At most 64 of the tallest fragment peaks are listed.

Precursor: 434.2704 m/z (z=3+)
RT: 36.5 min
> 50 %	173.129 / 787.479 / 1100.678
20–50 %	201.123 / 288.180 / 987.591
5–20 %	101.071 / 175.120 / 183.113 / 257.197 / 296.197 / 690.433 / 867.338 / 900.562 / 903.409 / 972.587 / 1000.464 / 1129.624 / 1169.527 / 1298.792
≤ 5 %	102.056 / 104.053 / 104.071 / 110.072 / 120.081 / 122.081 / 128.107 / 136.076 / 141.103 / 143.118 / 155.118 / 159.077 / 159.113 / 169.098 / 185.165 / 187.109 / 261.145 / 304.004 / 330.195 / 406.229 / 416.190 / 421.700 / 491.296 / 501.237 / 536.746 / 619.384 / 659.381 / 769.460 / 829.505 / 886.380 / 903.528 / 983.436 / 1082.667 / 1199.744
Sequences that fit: {"TVISLPAKSRTK": "very high"}
Modifications: none
Precursor error: +1.5 ppm
Matched intensity: 65%
Bond coverage: 8 of 11
Protein: Zinc finger protein 64 (ZFP64, Q9NTW7)
Residues whose order the peaks leave open: S9-K12
What each peak is: 491.296 [y4] | 619.384 [y5] | 690.433 [y6] | 787.479 [y7] | 900.562 [y8] | 987.591 [y9] | 1100.678 [y10] | 1199.744 [y11] | 201.123 [b2] | 769.460 [y7-H2O] | 1082.667 [y10-H2O] | 183.113 [b2-H2O] | 296.197 [b3-H2O] | 173.129 [a2] | 141.103 [PA-CO internal] | 169.098 [PA internal]

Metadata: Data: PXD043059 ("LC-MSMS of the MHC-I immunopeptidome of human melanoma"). Organism: Homo sapiens. Sample details: extract: MHC class I immunoprecipitated peptides. Undigested sample; no protease applied. Instrument | orbitrap.